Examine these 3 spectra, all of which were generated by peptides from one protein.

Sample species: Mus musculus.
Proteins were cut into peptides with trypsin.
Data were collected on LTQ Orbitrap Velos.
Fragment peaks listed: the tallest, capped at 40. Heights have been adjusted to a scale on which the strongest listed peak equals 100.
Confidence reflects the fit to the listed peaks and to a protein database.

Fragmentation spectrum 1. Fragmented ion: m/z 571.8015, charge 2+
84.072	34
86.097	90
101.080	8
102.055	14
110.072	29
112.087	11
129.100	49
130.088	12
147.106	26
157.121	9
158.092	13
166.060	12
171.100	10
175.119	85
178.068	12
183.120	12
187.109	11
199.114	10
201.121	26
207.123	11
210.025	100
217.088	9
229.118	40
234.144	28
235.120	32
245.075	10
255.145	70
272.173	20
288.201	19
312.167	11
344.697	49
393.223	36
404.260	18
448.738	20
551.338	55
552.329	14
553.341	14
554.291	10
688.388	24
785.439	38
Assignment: IDEPHFTKR
Confidence in the match: 99%
Fragment ions: 175.119 y1, 404.260 y3, 688.388 y5, 344.697 y5^2+, 785.439 y6, 393.223 y6^2+, 229.118 b2, 158.092 y1-NH3, 448.738 y7-H2O^2+, 201.121 a2, 207.123 int(PH-CO), 235.120 int(PH), 245.075 int(DE), 86.097 immonium L/I, 102.055 immonium E, 110.072 immonium H, 112.087 immonium R-NH3

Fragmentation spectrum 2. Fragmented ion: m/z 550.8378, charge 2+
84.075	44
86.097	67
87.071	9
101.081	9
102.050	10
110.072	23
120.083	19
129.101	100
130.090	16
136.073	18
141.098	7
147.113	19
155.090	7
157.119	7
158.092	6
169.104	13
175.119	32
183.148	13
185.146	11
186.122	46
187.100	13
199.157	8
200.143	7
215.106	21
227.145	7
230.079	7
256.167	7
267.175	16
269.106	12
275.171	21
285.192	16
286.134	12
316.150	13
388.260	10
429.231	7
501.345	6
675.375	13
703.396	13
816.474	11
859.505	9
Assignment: GKVISDLLGAK
Confidence in the match: 99%
Fragment ions: 147.113 y1, 275.171 y3, 388.260 y4, 501.345 y5, 703.396 y7, 816.474 y8, 186.122 b2, 285.192 b3, 129.101 y1-H2O, 316.150 int(ISD), 429.231 int(ISDL), 86.097 immonium L/I

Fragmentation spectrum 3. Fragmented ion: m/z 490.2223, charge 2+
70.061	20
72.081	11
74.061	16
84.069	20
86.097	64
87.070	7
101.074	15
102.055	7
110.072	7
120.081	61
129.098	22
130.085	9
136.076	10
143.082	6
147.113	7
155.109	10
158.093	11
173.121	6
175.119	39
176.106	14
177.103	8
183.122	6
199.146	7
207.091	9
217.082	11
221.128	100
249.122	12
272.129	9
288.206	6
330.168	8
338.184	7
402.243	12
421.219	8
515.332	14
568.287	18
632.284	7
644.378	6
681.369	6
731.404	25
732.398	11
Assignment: M[Oxidation]SLFM[Oxidation]YR
Confidence in the match: 98%
Fragment ions: 175.119 y1, 338.184 y2, 632.284 y4, 158.093 y1-NH3, 421.219 y3-CH4SO, 568.287 y4-CH4SO, 681.369 y5-CH4SO, 86.097 immonium L/I, 120.081 immonium F, 136.076 immonium Y

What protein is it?
Rod cGMP-specific 3',5'-cyclic phosphodiesterase subunit alpha (Pde6a, P27664).

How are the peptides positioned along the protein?
GKVISDLLGAK (30-40), MSLFMYR (94-100), IDEPHFTKR (198-206).

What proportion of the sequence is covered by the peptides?
27 of 859 residues (3%).